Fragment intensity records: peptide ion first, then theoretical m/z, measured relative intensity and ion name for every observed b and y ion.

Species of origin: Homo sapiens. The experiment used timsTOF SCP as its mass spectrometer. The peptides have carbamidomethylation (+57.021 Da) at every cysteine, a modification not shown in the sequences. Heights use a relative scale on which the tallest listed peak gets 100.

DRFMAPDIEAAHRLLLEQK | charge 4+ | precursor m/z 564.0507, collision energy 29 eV
359.671 64 b6^2
404.214 5 y3
419.204 55 b3
473.726 77 b8^2
517.298 51 y4
518.817 59 y8^2
550.244 41 b4
589.854 60 y10^2
621.281 58 b5
654.375 100 y11^2
710.917 42 y12^2
755.865 35 b13^2
768.431 55 y13^2
816.957 57 y14^2
833.361 62 b7

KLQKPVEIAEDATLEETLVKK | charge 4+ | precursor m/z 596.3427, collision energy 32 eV
242.186 34 b2
275.208 45 y2
347.734 51 b6^2
370.245 51 b3
374.276 31 y3
412.255 36 b7^2
423.750 83 y7^2
468.797 47 b8^2
480.292 62 y8^2
487.360 32 y4
498.340 77 b4
504.316 68 b9^2
568.837 74 b10^2
588.408 100 y5
626.351 81 b11^2
661.869 62 b12^2
688.369 27 y12^2
694.461 62 b6
712.393 53 b13^2
717.451 49 y6
723.888 40 y13^2
823.504 23 b7
833.457 30 b15^2
846.493 35 y7
897.978 64 b16^2
936.588 23 b8
943.012 45 y17^2
959.577 29 y8
1007.625 34 b9
1060.625 38 y9
1251.694 16 b11

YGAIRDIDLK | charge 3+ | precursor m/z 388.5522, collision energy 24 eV
260.197 34 y2
338.674 48 b6^2
375.224 31 y3
436.764 8 y7^2
472.282 35 y8^2
488.308 44 y4
500.793 100 y9^2
509.272 10 b9^2
603.335 21 y5
759.436 27 y6
904.452 26 b8

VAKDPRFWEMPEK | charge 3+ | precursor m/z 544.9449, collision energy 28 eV
276.155 39 y2
299.208 27 b3
373.208 78 y3
414.235 100 b4
500.772 49 b8^2
504.249 45 y4
565.293 46 b9^2
610.300 85 y9^2
667.814 29 y10^2
731.861 69 y11^2
743.861 50 b12^2
767.380 94 y12^2
819.371 50 y6

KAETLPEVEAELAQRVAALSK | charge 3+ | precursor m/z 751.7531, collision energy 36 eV
329.182 56 b3
347.229 30 y3
418.266 14 y4
430.230 92 b4
489.303 42 y5
528.830 53 y10^2
534.782 58 b10^2
543.314 53 b5
599.304 98 b11^2
640.366 45 b6
655.846 60 b12^2
807.446 100 y15^2
855.973 88 y16^2
868.477 29 b8
882.978 79 b16^2
997.520 38 b9
1010.557 49 b19^2
1027.560 45 y19^2
1056.652 7 y10

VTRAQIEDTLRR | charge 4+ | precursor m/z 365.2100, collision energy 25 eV
273.180 61 y4^2
330.693 36 y5^2
395.214 78 y6^2
428.262 45 b4
444.304 53 y3
451.756 7 y7^2
457.241 100 b8^2
515.786 39 y8^2
545.352 55 y4
551.304 68 y9^2
556.320 49 b5
660.379 60 y5
669.404 43 b6
789.421 44 y6

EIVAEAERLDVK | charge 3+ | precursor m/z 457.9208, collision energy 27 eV
243.134 66 b2
246.181 44 y2
415.740 32 y7^2
480.261 100 y8^2
515.780 73 y9^2
565.314 77 y10^2
613.319 6 b6
630.393 51 y5
759.436 26 y6
830.473 33 y7
959.516 21 y8
1030.553 47 y9

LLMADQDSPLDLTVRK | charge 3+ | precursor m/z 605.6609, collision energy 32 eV
303.214 58 y2
429.253 17 b4
471.293 41 y8^2
503.330 59 y4
693.865 92 y12^2
731.441 18 y6
787.365 47 b7
794.904 100 y14^2
844.525 50 y7
851.446 75 y15^2
941.578 50 y8

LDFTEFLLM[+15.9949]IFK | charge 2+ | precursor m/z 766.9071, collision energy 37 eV
294.181 80 y2
376.187 92 b3
477.234 73 b4
554.301 54 y4
606.277 52 b5
667.385 49 y5
753.345 90 b6
780.469 46 y6
866.429 100 b7
927.537 47 y7
1056.580 52 y8
1157.627 33 y9

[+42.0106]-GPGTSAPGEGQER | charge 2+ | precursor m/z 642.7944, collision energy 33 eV
304.162 49 y2
432.220 44 y3
489.242 58 y4
610.283 100 b7
618.284 65 y5
853.369 40 b10

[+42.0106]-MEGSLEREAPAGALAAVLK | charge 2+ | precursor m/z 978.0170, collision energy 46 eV
260.197 100 y2
359.265 10 y3
360.122 54 b3
430.302 45 y4
501.340 29 y5
1110.652 53 y12
1596.769 10 b16

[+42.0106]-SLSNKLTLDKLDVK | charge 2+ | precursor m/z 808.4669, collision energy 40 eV
246.181 53 y2
330.166 95 b3
361.208 46 y3
444.209 38 b4
474.292 25 y4
572.304 69 b5
602.387 60 y5
685.388 82 b6
717.414 62 y6
786.436 100 b7
830.498 66 y7
899.520 50 b8
931.546 75 y8
1014.547 53 b9
1044.630 75 y9